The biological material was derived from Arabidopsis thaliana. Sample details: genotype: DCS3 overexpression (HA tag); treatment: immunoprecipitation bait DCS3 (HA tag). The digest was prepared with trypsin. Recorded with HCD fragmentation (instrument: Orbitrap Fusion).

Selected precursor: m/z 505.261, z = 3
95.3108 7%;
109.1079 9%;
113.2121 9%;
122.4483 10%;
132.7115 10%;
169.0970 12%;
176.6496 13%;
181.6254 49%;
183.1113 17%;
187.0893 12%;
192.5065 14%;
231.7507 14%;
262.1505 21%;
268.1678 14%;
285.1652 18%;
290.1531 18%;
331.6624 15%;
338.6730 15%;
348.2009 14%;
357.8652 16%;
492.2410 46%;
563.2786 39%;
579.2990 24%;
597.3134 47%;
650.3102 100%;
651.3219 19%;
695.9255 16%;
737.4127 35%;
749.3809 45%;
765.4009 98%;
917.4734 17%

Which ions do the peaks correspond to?
262.1505: y2
492.2410: y4
563.2786: y5
650.3102: y6
749.3809: y7
917.4734: y9
285.1652: b2
597.3134: b5
765.4009: b7
579.2990: b5-18
290.1531: b5-18(2+)
169.0970: int(PA)
268.1678: int(PAV)

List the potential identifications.
1. RQPQSPAVSATESR - 99%